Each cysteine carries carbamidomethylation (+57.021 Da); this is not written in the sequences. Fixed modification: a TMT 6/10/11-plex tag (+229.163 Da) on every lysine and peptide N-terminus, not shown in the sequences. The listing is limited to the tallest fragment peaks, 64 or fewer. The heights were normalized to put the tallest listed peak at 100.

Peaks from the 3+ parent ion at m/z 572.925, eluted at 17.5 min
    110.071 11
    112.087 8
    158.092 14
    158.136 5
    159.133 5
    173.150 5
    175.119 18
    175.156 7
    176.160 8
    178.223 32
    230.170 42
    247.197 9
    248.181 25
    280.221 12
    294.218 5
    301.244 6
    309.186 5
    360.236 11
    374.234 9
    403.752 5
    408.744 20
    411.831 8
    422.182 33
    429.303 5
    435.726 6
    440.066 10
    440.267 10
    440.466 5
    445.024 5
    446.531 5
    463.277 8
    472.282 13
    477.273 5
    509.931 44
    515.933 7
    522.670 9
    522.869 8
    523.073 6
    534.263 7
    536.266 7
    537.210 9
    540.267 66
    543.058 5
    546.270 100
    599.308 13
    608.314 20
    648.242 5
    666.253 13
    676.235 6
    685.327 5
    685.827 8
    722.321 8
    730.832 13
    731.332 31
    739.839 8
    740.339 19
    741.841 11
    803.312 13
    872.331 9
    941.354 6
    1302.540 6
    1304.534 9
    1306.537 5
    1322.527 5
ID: KCS[Phospho]HEDCSR
P(correct): 0.99
Mods: phosphorylation on S3
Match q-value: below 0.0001
Organism: Mus musculus
Measured neutral mass: 1715.753 Da
Assigned peaks:
- 540.267: precursor-H3PO4+++
- 230.170: intact tag
- 422.182: y3
- 408.744: b3-H3PO4++
- 175.119: y1
- 158.092: y1-NH3
- 803.312: y6
- 666.253: y5
- 599.308: b6-H3PO4++
- 110.071: H immonium
- 537.210: y4
- 872.331: y7-H3PO4
- 374.234: b2++
- 112.087: R-NH3 immonium
- 477.273: b4-H3PO4++
- 648.242: y5-H2O
- 294.218: b1++

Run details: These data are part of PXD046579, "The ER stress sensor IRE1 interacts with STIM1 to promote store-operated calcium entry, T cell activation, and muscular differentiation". Source species: Mus musculus. Enzymatic digestion was performed using trypsin. The peptide ions were fragmented by HCD; the mass spectrometer was Orbitrap Fusion Lumos.